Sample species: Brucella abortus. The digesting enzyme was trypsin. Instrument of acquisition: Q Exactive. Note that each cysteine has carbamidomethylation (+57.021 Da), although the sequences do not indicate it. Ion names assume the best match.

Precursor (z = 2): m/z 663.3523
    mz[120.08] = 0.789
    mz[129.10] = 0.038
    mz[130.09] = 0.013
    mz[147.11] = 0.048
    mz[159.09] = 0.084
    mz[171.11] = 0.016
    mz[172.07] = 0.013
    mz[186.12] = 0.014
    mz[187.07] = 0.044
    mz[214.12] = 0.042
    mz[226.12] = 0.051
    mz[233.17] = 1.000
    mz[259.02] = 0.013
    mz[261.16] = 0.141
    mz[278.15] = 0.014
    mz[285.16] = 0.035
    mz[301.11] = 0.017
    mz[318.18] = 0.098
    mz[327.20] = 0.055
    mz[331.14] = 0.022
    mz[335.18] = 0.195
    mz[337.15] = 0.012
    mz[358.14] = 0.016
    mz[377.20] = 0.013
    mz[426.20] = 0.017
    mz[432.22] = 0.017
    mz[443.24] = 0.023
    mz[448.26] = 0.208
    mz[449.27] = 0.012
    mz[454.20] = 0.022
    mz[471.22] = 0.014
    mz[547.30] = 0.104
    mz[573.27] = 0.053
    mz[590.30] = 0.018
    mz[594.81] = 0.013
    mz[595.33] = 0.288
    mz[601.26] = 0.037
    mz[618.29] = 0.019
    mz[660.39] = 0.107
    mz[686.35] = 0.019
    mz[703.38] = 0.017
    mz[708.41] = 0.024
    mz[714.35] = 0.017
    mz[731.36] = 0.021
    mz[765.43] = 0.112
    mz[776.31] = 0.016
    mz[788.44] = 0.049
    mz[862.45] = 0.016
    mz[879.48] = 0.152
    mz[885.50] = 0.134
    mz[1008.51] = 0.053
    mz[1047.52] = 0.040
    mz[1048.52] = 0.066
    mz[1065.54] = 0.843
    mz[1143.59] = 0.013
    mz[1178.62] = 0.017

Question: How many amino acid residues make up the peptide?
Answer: The peptide has 12 residues.

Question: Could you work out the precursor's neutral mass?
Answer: Using (m/z − 1.00728) × 2, the mass is 1324.690 Da.

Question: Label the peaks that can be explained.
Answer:
* 147.11 = y1
* 278.15 = y2
* 335.18 = y3
* 448.26 = y4
* 595.33 = y5
* 708.41 = y6
* 765.43 = y7
* 879.48 = y8
* 1008.51 = y9
* 1065.54 = y10
* 1178.62 = y11
* 261.16 = b2
* 318.18 = b3
* 618.29 = b6
* 731.36 = b7
* 129.10 = y1-H2O
* 130.09 = y1-NH3
* 862.45 = y8-NH3
* 1047.52 = y10-H2O
* 1048.52 = y10-NH3
* 601.26 = b6-NH3
* 714.35 = b7-NH3
* 233.17 = a2
* 590.30 = a6
* 703.38 = a7
* 171.11 = internal IG
* 172.07 = internal NG
* 187.07 = internal GE
* 285.16 = internal NGI
* 301.11 = internal GEN
* 358.14 = internal GENG
* 432.22 = internal NGIF
* 120.08 = immonium F

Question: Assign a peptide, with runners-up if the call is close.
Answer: FIGENGIFIGMK (confidence 99%)
Likely interfering peptide: SGWMENAAEEPQLVAAMR (3+, m/z 663.98): b3 331.14, y3 377.20, y5 547.30, y6 660.39, y8 885.50